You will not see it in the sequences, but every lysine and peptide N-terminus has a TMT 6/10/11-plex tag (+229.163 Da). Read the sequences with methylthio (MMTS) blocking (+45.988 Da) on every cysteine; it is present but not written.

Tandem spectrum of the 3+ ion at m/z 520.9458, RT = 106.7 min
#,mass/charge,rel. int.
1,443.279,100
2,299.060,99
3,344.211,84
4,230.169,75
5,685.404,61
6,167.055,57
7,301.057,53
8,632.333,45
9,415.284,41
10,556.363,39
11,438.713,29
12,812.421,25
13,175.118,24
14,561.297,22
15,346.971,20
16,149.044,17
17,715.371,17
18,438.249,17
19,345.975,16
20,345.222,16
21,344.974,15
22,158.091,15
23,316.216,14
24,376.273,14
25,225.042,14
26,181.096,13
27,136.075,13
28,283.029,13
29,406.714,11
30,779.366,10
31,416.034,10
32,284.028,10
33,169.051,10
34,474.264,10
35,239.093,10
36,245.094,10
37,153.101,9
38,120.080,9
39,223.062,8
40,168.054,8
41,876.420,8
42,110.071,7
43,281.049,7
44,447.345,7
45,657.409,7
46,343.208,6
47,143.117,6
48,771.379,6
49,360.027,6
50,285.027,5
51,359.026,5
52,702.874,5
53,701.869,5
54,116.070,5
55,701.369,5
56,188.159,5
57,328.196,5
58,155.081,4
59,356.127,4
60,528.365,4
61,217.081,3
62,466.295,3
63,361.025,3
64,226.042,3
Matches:
1. NVIEPM(+15.99)ASEGLR 99%
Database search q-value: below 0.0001 | Measured neutral mass: 1559.816 Da | Stretches of unproven order: G10-L11
What each peak is: {"443.28": "b2", "344.21": "b1", "230.17": "intact tag", "685.40": "b4", "632.33": "y6", "415.28": "a2", "556.36": "b3", "438.71": "y8^2+", "812.42": "y8-CH4SO", "175.12": "y1", "561.30": "y5", "715.37": "y7-CH4SO", "345.22": "y3", "158.09": "y1-NH3", "316.22": "a1", "406.71": "y8-CH4SO^2+", "779.37": "y7", "474.26": "y4", "245.09": "internal-PM(+15.99)", "876.42": "y8", "657.41": "a4", "328.20": "y3-NH3", "528.37": "a3", "217.08": "internal-SE"}

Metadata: Species listed for the study: Mus musculus and Rattus norvegicus. Protein digestion was performed with trypsin. Note that the instrument was Q Exactive HF.